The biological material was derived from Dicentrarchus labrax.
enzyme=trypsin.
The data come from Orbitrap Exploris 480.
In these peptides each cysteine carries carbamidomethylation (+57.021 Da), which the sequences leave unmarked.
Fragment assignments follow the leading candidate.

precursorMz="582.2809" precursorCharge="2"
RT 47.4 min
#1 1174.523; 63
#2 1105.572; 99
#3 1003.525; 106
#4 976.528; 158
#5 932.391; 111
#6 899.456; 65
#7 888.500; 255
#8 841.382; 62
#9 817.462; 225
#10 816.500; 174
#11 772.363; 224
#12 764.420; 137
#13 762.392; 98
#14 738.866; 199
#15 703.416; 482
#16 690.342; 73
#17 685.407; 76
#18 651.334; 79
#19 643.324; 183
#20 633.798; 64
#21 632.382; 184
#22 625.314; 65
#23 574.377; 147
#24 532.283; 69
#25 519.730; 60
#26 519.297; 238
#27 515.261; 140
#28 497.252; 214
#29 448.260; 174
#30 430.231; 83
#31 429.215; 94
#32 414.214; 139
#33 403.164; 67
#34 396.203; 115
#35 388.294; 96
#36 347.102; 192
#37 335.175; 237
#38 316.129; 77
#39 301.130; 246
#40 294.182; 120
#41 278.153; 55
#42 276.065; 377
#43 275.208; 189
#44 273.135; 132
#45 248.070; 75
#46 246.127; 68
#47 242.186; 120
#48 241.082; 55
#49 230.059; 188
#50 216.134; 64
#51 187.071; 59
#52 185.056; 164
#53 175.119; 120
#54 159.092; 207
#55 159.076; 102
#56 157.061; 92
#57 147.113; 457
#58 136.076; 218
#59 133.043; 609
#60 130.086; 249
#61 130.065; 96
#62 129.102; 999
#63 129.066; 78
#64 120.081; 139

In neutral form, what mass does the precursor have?
1162.547 Da. Working: subtract the proton mass 1.00728 from the m/z, then multiply by 2.

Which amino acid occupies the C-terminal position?
Lysine (K).

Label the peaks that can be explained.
[(147.113, "y1 +K"), (278.153, "y2 +M"), (335.175, "y3 +G"), (448.260, "y4 +L"), (519.297, "y5 +A"), (632.382, "y6 +L"), (703.416, "y7 +A"), (817.462, "y8 +N"), (888.500, "y9 +A"), (1003.525, "y10 +D"), (276.065, "b2 +CD"), (347.102, "b3 +A"), (129.102, "y1-H2O"), (130.086, "y1-NH3"), (133.043, "a1"), (248.070, "a2")]

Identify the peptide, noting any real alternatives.
CDANALALGMK
P(correct): 0.99

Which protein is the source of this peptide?
Vitellogenin domain-containing protein (apobb.1, A0A8C4GX89), residues 1523 to 1533.

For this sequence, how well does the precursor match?
-0.2 ppm, based on a calculated m/z of 582.2810.